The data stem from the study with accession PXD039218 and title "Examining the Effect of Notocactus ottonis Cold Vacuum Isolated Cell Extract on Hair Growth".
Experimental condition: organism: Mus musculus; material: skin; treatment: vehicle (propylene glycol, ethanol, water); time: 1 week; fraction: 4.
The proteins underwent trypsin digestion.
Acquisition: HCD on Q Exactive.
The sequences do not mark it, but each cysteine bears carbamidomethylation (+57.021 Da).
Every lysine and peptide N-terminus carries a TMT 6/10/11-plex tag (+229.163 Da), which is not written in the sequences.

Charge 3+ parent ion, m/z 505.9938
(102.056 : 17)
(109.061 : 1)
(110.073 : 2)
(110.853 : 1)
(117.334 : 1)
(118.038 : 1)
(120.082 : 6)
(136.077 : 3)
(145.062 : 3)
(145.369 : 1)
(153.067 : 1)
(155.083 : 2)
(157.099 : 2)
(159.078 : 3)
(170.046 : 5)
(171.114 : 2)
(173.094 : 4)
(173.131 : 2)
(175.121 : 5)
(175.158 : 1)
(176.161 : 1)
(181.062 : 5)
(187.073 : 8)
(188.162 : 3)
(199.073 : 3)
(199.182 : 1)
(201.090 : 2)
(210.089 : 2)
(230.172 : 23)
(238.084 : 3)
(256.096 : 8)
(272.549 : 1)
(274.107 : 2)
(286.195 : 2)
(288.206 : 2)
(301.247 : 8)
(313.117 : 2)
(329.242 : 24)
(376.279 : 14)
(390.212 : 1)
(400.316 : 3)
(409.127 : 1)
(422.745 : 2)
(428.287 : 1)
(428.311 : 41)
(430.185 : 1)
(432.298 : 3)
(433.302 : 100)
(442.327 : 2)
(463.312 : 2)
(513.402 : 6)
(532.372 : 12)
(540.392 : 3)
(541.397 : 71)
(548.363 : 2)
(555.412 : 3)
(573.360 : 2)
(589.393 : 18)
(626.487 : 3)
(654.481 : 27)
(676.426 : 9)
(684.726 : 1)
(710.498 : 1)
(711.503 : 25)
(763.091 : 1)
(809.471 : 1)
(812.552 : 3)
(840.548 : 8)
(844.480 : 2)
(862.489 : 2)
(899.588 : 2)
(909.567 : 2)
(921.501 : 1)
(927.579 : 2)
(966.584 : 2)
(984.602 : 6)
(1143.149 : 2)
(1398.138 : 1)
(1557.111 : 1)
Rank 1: VVLIGESGVGK
Confidence: very high
Also possible: none found
Modifications: only the fixed ones; Molecular formula: C63[13C]8H124N14[15N]2O19; Monoisotopic mass: 1514.9438 Da; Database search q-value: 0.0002; Protein: Ras-related protein Rab-25 (Rab25, Q9WTL2); Position in protein: 15-25; Precursor neutral mass: 1514.960 Da
Peak annotations: 102.056 -> Imm-E; 145.062 -> internal SG; 157.099 -> internal GV; 159.078 -> internal GE-CO; 171.114 -> internal IG; 187.073 -> internal GE; 230.172 -> intact tag; 256.096 -> internal GES-H2O; 274.107 -> internal GES; 301.247 -> a1; 329.242 -> b1; 376.279 -> y1; 400.316 -> a2; 422.745 -> y7-H2O++; 428.311 -> b2; 433.302 -> y2; 513.402 -> a3; 532.372 -> y3; 541.397 -> b3; 589.393 -> y4; 626.487 -> a4; 654.481 -> b4; 676.426 -> y5; 711.503 -> b5; 812.552 -> a6; 840.548 -> b6; 844.480 -> y7-H2O; 862.489 -> y7; 899.588 -> a7; 909.567 -> b7-H2O; 927.579 -> b7; 966.584 -> b8-H2O; 984.602 -> b8